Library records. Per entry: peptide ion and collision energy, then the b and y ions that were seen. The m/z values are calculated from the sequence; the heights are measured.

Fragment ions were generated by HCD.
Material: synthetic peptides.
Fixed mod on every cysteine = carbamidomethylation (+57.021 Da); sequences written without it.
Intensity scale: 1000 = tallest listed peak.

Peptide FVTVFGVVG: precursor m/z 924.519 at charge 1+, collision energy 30
<pre>
(175.108;139) <y2>
(247.144;759) <b2>
(348.192;1000) <b3>
(447.260;291) <b4>
(594.329;89) <b5>
(651.350;316) <b6>
(750.419;127) <b7>
</pre>

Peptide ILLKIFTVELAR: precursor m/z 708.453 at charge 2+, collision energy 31
<pre>
(175.119;80) <y1>
(227.175;600) <b2>
(246.156;20) <y2>
(340.259;150) <b3>
(359.240;70) <y3>
(468.354;150) <b4>
(488.283;60) <y4>
(538.827;340) <y9^2>
(581.438;240) <b5>
(587.351;100) <y5>
(595.369;310) <y10^2>
(651.911;110) <y11^2>
(688.399;270) <y6>
(728.507;50) <b6>
(829.555;10) <b7>
(835.467;1000) <y7>
(948.551;980) <y8>
(1057.666;10) <b9>
(1076.646;340) <y9>
(1189.730;210) <y10>
</pre>

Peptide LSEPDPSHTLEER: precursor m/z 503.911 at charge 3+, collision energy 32
<pre>
(175.119;80) <y1>
(201.123;140) <b2>
(304.162;170) <y2>
(330.166;10) <b3>
(392.701;180) <y6^2>
(427.219;50) <b4>
(432.198;10) <b8^2>
(433.204;60) <y3>
(436.217;90) <y7^2>
(484.743;1000) <y8^2>
(542.257;170) <y9^2>
(546.288;90) <y4>
(590.783;610) <y10^2>
(647.336;230) <y5>
(655.305;10) <y11^2>
(698.821;100) <y12^2>
(784.395;100) <y6>
(871.427;80) <y7>
(968.480;260) <y8>
(1083.506;40) <y9>
(1180.559;40) <y10>
</pre>

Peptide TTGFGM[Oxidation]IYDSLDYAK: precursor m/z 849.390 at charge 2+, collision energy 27
<pre>
(147.113;130) <y1>
(203.103;310) <b2>
(218.150;230) <y2>
(260.124;230) <b3>
(381.213;290) <y3>
(407.193;120) <b4>
(464.214;50) <b5>
(496.240;230) <y4>
(544.269;10) <y9^2>
(609.324;90) <y5>
(611.249;90) <b6>
(617.787;60) <y10^2>
(646.297;70) <y11^2>
(696.356;370) <y6>
(719.832;120) <y12^2>
(724.333;110) <b7>
(748.342;280) <y13^2>
(798.866;160) <y14^2>
(811.383;460) <y7>
(887.397;30) <b8>
(974.447;1000) <y8>
(1002.424;30) <b9>
(1087.531;500) <y9>
(1089.456;10) <b10>
(1234.566;150) <y10>
(1291.588;530) <y11>
(1317.567;40) <b12>
(1438.656;80) <y12>
(1495.677;180) <y13>
</pre>